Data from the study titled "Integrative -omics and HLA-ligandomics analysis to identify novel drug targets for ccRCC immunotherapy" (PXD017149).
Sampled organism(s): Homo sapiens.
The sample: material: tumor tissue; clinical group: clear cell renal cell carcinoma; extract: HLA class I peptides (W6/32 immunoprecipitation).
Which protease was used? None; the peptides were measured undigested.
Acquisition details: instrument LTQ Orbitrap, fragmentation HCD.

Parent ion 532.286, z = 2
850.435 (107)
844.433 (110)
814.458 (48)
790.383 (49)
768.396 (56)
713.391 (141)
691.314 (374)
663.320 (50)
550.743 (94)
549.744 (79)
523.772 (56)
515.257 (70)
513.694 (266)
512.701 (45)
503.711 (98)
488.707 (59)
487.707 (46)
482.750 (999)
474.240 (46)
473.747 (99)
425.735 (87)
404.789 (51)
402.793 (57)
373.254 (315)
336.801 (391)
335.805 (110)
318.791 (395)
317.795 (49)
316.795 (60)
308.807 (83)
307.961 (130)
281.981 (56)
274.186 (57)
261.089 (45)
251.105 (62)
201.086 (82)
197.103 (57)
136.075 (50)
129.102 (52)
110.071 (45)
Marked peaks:
y_2 274.19
y_3 373.25
y_7 850.44
b_6 691.31
b_7 790.38
b_8++ 473.75
b_2-NH3 197.10
a_6 663.32
parent-NH3++ 523.77
Peptide: GRNSFEVRV
P(correct): 99%
PTMs: none; Theoretical neutral mass: 1062.5570 Da; Share of listed intensity explained: 23%; Protein: Cellular tumor antigen p53 (TP53, P04637)